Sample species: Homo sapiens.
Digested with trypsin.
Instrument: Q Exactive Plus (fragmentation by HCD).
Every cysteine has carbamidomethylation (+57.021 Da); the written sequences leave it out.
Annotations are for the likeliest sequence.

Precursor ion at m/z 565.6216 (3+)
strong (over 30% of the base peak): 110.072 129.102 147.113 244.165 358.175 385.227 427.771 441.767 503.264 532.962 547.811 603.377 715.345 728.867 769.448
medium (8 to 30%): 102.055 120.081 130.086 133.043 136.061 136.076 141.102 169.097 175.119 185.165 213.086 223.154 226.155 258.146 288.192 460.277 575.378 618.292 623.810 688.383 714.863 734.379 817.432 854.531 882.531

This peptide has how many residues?
14 residues long.

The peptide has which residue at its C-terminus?
Lysine, symbol K.

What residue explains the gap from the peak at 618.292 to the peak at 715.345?
gap=97.053; residue=proline (P); residue mass=97.053

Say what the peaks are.
110.07 is imm. H | 129.10 is y(1)-H2O | 130.09 is y(1)-NH3 | 133.04 is imm. C(cam) | 147.11 is y(1) | 213.09 is internal PD | 223.15 is a(2) | 226.16 is y(2)-H2O | 244.17 is y(2) | 358.18 is y(6)²⁺ | 385.23 is b(7)-H3PO4²⁺ | 441.77 is b(8)-H3PO4²⁺ | 503.26 is y(4) | 532.96 is precursor-H3PO4³⁺ | 547.81 is b(10)-H3PO4²⁺ | 575.38 is a(5) | 603.38 is b(5) | 618.29 is y(5) | 715.35 is y(6) | 769.45 is b(7)-H3PO4 | 882.53 is b(8)-H3PO4

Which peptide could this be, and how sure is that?
HIRPVPS(ph)LPDVCPK
Probability: 99%

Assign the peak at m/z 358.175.
Identity of m/z 358.175: y(6)²⁺ - the last 6 residues (PDVCPK), charge 2+.

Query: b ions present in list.
b5.

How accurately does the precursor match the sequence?
The theoretical value, m/z 565.6198, yields a relative error of +3.2 ppm.